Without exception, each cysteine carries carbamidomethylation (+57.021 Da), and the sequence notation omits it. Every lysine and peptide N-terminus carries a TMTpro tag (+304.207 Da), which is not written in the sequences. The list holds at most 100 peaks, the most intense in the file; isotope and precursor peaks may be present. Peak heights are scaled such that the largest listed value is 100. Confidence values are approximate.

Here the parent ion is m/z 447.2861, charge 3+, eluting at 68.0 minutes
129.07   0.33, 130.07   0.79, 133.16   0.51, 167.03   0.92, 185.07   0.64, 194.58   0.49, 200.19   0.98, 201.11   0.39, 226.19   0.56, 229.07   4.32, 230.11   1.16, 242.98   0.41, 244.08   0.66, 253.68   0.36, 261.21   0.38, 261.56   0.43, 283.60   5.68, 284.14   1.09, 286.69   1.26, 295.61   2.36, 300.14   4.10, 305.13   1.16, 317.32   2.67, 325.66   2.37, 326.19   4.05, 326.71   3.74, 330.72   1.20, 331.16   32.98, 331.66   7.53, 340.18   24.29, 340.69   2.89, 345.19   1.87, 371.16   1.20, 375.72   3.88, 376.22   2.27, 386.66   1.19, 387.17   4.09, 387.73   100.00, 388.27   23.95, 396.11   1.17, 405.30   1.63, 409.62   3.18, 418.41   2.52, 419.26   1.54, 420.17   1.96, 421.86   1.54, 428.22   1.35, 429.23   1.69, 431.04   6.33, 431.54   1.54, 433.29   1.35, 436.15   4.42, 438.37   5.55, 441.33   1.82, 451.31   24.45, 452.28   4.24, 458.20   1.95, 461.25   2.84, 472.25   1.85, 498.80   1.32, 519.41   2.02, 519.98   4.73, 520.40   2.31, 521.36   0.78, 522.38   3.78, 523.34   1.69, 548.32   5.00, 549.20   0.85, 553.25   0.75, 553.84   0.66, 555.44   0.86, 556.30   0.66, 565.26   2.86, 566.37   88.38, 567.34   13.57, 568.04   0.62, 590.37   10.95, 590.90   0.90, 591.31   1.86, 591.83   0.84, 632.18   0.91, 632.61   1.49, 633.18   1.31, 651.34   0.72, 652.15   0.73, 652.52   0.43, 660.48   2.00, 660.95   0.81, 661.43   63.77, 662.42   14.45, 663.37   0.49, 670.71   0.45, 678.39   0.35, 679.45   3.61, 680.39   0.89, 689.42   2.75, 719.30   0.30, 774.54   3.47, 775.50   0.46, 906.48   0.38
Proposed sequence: ITAALDK (prob. 99%)
Molecular formula: C48[13C]14H108N10[15N]4O17 | Error: -0.2 ppm | Intensity explained: 70% | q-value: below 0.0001 | Protein match: NTP pyrophosphohydrolase MazG putative catalytic core domain-containing protein (KY5_2578, A0A291Q7U5) | Residues: 12-18 | Taxon: Streptomyces formicae | Stretches of unproven order: none
Explained peaks: 331.16 -> b4^2, 340.18 -> y3^2, 375.72 -> y4^2, 387.73 -> b5^2, 418.41 -> b1, 451.31 -> y1, 452.28 -> y1 M+1, 519.41 -> b2, 548.32 -> y2-H2O, 549.20 -> y2-H2O M+1, 566.37 -> y2, 567.34 -> y2 M+1, 590.37 -> b3, 661.43 -> b4, 662.42 -> b4 M+1, 679.45 -> y3, 680.39 -> y3 M+1, 774.54 -> b5, 775.50 -> b5 M+1

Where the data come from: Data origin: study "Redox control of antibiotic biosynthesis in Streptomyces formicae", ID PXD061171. The sample derives from Streptomyces formicae. Sample details: material: whole-cell biomass; medium: SFM agar; time: 5 days growth. Proteins were digested with trypsin. Fragmentation by CID; spectra measured on Orbitrap Eclipse. Fragments were measured at unit resolution, so match them within 0.5 m/z.